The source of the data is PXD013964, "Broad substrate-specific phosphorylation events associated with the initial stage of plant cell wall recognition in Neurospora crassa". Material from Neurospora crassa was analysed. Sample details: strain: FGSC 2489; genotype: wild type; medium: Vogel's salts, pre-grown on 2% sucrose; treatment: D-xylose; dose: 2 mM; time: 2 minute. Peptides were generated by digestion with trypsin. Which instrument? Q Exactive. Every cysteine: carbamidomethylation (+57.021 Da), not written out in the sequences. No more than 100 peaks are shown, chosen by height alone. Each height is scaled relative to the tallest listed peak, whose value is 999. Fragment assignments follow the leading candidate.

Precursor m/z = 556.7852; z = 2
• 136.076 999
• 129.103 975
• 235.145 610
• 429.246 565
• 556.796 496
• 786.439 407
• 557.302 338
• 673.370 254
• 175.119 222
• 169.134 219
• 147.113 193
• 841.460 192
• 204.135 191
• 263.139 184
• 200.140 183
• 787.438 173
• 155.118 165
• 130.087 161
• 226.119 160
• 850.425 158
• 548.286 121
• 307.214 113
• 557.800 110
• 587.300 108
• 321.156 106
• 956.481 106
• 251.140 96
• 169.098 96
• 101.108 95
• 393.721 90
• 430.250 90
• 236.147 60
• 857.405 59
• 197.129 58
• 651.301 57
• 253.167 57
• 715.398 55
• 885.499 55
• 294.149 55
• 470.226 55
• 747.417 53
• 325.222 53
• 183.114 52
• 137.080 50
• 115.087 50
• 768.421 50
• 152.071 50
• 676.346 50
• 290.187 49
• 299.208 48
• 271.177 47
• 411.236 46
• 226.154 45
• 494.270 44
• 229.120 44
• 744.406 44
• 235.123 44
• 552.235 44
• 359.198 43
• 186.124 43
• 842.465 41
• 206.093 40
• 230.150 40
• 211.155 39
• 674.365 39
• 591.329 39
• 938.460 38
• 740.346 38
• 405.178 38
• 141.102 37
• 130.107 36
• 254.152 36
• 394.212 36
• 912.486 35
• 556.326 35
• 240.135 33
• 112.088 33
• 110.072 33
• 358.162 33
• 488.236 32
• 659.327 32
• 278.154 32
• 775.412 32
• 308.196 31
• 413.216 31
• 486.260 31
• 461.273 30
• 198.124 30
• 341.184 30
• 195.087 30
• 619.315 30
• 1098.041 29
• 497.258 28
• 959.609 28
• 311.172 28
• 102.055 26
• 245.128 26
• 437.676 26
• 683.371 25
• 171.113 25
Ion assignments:
* 147.113 = y1 +K
* 294.149 = y2 +M[+15.9949]
* 552.235 = y4 +EE
* 651.301 = y5 +V
* 850.425 = y7 +AK
* 263.139 = b2 +YV
* 129.103 = y1-18
* 130.087 = y1-17
* 230.150 = y2-64
* 405.178 = y3-18
* 488.236 = y4-64
* 587.300 = y5-64
* 715.398 = y6-64
* 786.439 = y7-64
* 885.499 = y8-64
* 245.128 = b2-18
* 235.145 = a2
* 299.208 = internal VAK
* 358.162 = internal VEE
* 486.260 = internal KVEE
* 101.108 = imm K
* 102.055 = imm E
* 136.076 = imm Y
* 130.107 = y1-18 isotope
* 137.080 = imm Y isotope
* 236.147 = a2 isotope
* 787.438 = y7-64 isotope
Peptide: YVAKVEEM[+15.9949]K
Probability: 95%
Formula: C49H81N11O16S
Calculated mass: 1111.5583 Da
Precursor mass error: -2.2 ppm
Explained intensity: 44%
Bonds covered: 5 of 8
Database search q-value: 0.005
Protein: ACB domain-containing protein (NCU06346, Q7S9W0)
Residues the ladder does not order: Y1-V2, A3-K4